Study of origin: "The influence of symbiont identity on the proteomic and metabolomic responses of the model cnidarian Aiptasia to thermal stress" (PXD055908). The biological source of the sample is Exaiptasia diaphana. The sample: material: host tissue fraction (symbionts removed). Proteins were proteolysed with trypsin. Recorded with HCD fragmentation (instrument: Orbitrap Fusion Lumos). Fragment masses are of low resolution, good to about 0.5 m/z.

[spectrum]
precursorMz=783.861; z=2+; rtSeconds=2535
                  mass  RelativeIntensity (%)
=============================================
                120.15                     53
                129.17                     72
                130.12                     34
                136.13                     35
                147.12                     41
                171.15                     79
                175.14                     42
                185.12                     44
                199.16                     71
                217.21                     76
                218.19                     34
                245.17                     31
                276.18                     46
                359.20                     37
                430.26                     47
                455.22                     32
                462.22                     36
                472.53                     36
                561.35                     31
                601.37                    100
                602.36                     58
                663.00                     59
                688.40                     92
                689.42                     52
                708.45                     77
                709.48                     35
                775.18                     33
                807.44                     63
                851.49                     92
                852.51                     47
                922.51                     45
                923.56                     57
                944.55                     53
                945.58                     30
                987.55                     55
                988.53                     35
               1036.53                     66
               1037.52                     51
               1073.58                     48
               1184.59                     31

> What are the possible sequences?
DSSGFEHVFVGETR [confident, 99%]

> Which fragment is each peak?
276.18 -> y2, 462.22 -> y4, 561.35 -> y5, 708.45 -> y6, 807.44 -> y7, 944.55 -> y8, 1073.58 -> y9, 185.12 -> b2-H2O, 175.14 -> y1 or a2, 775.18 -> p-H2O++, 120.15 -> immonium F, 709.48 -> y6 isotope, 945.58 -> y8 isotope

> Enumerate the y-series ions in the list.
y2, y4, y5, y6, y7, y8 and y9.